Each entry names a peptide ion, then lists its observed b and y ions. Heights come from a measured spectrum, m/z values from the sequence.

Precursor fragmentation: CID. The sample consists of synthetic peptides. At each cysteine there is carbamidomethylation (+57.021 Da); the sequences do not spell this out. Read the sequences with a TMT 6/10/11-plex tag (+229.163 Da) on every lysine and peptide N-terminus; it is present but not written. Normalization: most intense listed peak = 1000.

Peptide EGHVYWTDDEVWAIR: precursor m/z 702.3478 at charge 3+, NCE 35
277.150: 280 (b3^2+) / 288.203: 80 (y2) / 326.684: 580 (b4^2+) / 359.240: 200 (y3) / 387.219: 10 (y6^2+) /
408.216: 520 (b5^2+) / 416.234: 100 (b2) / 444.732: 20 (y7^2+) / 501.256: 470 (b6^2+) / 502.246: 70 (y8^2+) /
545.319: 550 (y4) / 551.780: 400 (b7^2+) / 553.293: 1000 (b3) / 609.293: 440 (b8^2+) / 644.388: 320 (y5) /
645.809: 240 (y10^2+) / 652.362: 830 (b4) / 666.807: 280 (b9^2+) / 727.341: 70 (y11^2+) / 731.328: 860 (b10^2+) /
773.430: 270 (y6) / 776.875: 20 (y12^2+) / 780.862: 520 (b11^2+) / 815.425: 790 (b5) / 845.405: 30 (y13^2+) /
873.902: 270 (b12^2+) / 888.457: 380 (y7) / 909.420: 350 (b13^2+) / 965.962: 100 (b14^2+) / 1001.504: 80 (b6) /
1003.484: 590 (y8) / 1102.552: 10 (b7) / 1104.532: 770 (y9) / 1290.611: 400 (y10) / 1453.675: 110 (y11)

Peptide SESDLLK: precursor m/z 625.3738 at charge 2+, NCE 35
317.202: 80 (b1) / 359.239: 20 (y4^2+) / 376.276: 370 (y1) / 446.245: 220 (b2) / 489.360: 180 (y2) /
533.277: 60 (b3) / 602.444: 880 (y3) / 648.304: 1000 (b4) / 717.471: 80 (y4) / 761.388: 220 (b5) /
804.503: 250 (y5) / 874.472: 240 (b6) / 933.545: 90 (y6)

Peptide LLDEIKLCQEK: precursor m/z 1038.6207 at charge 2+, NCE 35
343.254: 100 (b1) / 376.276: 200 (y1) / 456.338: 120 (b2) / 505.318: 90 (y2) / 571.365: 690 (b3) /
585.879: 30 (b6^2+) / 632.378: 80 (y6^2+) / 633.377: 130 (y3) / 642.421: 20 (b7^2+) / 688.920: 230 (y7^2+) /
700.408: 330 (b4) / 722.436: 20 (b8^2+) / 753.442: 1000 (y8^2+) / 786.465: 80 (b9^2+) / 793.408: 330 (y4) /
810.955: 110 (y9^2+) / 813.492: 160 (b5) / 850.987: 110 (b10^2+) / 867.497: 230 (y10^2+) / 906.492: 410 (y5) /
1170.750: 380 (b6) / 1263.750: 400 (y6) / 1283.834: 240 (b7) / 1376.834: 210 (y7) / 1443.865: 60 (b8) /
1505.876: 480 (y8) / 1571.923: 90 (b9) / 1620.903: 150 (y9) / 1700.966: 190 (b10) / 1733.987: 140 (y10)

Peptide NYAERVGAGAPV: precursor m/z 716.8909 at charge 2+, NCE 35
215.139: 173 (y2) / 286.176: 13 (y3) / 344.213: 173 (b1) / 481.766: 40 (b6^2+) / 507.276: 133 (b2) /
510.277: 53 (b7^2+) / 545.796: 133 (b8^2+) / 570.325: 13 (y7) / 574.307: 240 (b9^2+) / 578.314: 133 (b3) /
609.825: 1000 (b10^2+) / 658.351: 307 (b11^2+) / 707.356: 240 (b4) / 726.426: 227 (y8) / 855.468: 80 (y9) /
863.457: 67 (b5) / 926.505: 227 (y10) / 962.526: 40 (b6) / 1019.547: 27 (b7) / 1089.569: 227 (y11) /
1090.584: 173 (b8) / 1147.606: 40 (b9) / 1218.643: 387 (b10)

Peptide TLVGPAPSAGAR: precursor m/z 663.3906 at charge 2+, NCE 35
303.178: 60 (y3) / 331.218: 240 (b1) / 374.215: 20 (y4) / 444.302: 510 (b2) / 461.247: 10 (y5) /
498.285: 30 (y11^2+) / 543.370: 700 (b3) / 558.299: 120 (y6) / 600.392: 320 (b4) / 629.337: 20 (y7) /
697.445: 10 (b5) / 726.389: 390 (y8) / 768.482: 340 (b6) / 783.411: 1000 (y9) / 865.534: 10 (b7) /
882.479: 460 (y10) / 952.567: 40 (b8) / 995.563: 300 (y11) / 1023.604: 60 (b9) / 1080.625: 30 (b10) /
1151.662: 90 (b11)